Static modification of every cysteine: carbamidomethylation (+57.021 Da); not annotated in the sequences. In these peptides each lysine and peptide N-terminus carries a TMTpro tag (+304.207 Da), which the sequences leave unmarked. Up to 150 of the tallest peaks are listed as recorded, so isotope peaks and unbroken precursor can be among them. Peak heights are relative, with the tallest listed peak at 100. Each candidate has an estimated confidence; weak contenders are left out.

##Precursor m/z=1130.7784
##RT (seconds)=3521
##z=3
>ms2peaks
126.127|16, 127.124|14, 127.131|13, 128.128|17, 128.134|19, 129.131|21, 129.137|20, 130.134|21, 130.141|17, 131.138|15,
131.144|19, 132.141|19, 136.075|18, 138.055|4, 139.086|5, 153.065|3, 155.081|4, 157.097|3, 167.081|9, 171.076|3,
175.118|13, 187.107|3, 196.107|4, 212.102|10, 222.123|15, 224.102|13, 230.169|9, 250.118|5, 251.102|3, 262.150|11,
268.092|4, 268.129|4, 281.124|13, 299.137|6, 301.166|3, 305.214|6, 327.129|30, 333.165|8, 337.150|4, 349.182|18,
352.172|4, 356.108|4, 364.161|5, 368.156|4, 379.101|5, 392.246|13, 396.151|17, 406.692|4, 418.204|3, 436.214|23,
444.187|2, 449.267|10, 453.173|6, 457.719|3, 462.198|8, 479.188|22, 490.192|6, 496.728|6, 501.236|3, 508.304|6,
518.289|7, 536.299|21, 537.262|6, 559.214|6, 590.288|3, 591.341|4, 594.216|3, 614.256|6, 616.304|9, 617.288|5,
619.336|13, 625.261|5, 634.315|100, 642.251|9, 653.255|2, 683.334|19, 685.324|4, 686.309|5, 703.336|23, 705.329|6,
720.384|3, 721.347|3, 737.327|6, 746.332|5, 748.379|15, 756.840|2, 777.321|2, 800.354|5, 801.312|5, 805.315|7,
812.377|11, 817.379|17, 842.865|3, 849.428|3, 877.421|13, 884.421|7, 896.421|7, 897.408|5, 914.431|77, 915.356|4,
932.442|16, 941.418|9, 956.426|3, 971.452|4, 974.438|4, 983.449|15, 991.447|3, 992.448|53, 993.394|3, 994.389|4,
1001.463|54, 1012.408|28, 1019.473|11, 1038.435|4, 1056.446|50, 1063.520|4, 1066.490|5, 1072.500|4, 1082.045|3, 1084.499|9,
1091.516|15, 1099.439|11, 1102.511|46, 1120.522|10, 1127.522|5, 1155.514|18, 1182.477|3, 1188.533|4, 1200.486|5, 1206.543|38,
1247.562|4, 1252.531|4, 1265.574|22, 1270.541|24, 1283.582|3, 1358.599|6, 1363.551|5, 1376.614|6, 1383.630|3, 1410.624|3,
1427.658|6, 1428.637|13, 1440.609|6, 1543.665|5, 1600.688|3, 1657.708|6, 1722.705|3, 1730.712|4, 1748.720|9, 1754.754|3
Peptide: SGSM[+15.9949]EEDVDTS[+79.9663]PGGDYYTSPNS[+79.9663]PTSSSR
Probability correct: 85%
Other possibilities: SGSM[+15.9949]EEDVDT[+79.9663]SPGGDYYTSPNS[+79.9663]PTSSSR (10%)
Too few site-determining ions to place the modification firmly.
Modifications: oxidation on M4, phosphorylation on S11 and phosphorylation on S22; Elemental formula: C125[13C]7H203N33[15N]2O63P2S; Bonds covered: 21 of 27; Source protein: Nuclear factor 1 C-type (Nfic, P70255); Organism: Mus musculus; Residues whose order the peaks leave open: T10-Y16
Interpreted peaks for the leading candidate: y1 (175.12), y2 (262.15), y3 (349.18), y4 (436.21), y5 (537.26), y6 (634.32), y7 (801.31), y8 (915.36), y9 (1012.41), y10 (1099.44), y11 (1200.49), y12 (1363.55), b1 (392.25), b2 (449.27), b3 (536.30), b4 (683.33), b5 (812.38), b6 (941.42), b7 (1056.45), b8 (1155.51), b9 (1270.54), y4-H2O (418.20), y6-H2O (616.30), y6-NH3 (617.29), y7-H3PO4 (703.34), y7-H3PO4++ (352.17), y8-H3PO4 (817.38), y9-H3PO4 (914.43), y9-H2O (994.39), y9-H3PO4++ (457.72), y10-H3PO4 (1001.46), y10-H3PO4++ (501.24), y11-H3PO4 (1102.51), y11-H2O (1182.48), y12-H3PO4 (1265.57), y13-H3PO4 (1428.64), y14-H3PO4 (1543.67), y15-H3PO4 (1600.69), y16-H3PO4 (1657.71), y17-H3PO4 (1754.75), b3-H2O (518.29), b4-CH4SO (619.34), b5-CH4SO (748.38), b6-CH4SO (877.42), b7-CH4SO (992.45), b7-H2O (1038.44), b8-CH4SO (1091.52), b9-CH4SO (1206.54), b9-H2O (1252.53), b11-H3PO4 (1440.61), a3 (508.30), a8 (1127.52), internal PG (155.08), internal PN (212.10), internal SPN-H2O (281.12), internal SPN (299.14), internal PGGD (327.13), internal PNS[+79.9663] (379.10), internal PGGDY (490.19), internal PGGDYY (653.26), Y immonium (136.08), whole tag (305.21), reporter (126.13), reporter (127.12), reporter (127.13), reporter (128.13), reporter (128.13), reporter (129.13), reporter (129.14), reporter (130.13), reporter (130.14), reporter (131.14), reporter (131.14), reporter (132.14)

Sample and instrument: Derived from Mus musculus. The sample: material: chondrocytes; extract: phosphopeptide enriched (Fe-NTA); fraction: 08. The protease used was trypsin. MS/MS acquired on Orbitrap Fusion Lumos.